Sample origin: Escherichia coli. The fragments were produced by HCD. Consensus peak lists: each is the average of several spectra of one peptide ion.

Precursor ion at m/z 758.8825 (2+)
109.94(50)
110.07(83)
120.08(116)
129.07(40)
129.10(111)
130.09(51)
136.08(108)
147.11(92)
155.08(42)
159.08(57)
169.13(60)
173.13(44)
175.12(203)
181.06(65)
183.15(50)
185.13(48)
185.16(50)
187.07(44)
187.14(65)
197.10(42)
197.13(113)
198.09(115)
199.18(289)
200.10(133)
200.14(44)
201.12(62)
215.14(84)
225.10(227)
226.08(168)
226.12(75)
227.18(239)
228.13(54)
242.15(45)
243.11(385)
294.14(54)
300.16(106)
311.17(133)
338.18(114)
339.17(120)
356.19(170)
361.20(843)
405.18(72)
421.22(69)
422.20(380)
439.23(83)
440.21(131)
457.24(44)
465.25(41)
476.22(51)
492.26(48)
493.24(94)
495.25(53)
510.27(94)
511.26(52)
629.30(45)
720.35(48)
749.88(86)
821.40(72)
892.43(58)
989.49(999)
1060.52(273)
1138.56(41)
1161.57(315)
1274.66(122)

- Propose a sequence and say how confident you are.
  QNLTAPATMIDWR
Reliability: secure

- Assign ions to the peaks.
  175.12: y1
187.14: int LT-CO
197.13: int LT-H2O
200.14: int NL-CO
215.14: int LT
225.10: b2-H2O
226.08: b2-NH3
228.13: int NL
243.11: b2
338.18: b3-H2O
339.17: b3-NH3
356.19: b3
361.20: y2
439.23: b4-H2O
440.21: b4-NH3
457.24: b4
476.22: y3
495.25: y8++
510.27: b5-H2O
511.26: b5-NH3
629.30: int PATMID
720.35: y5
749.88: prec-H2O++
821.40: y6
892.43: y7
989.49: y8
1060.52: y9
1138.56: b11-H2O
1161.57: y10
1274.66: y11

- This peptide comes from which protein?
  Xaa-Pro aminopeptidase (pepP, P15034), residues 155 to 167.

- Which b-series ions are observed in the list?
  b2, b3 and b4.

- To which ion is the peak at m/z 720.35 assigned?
  For m/z 720.35, the assignment is y5: the last 5 residues (MIDWR), charge 1+.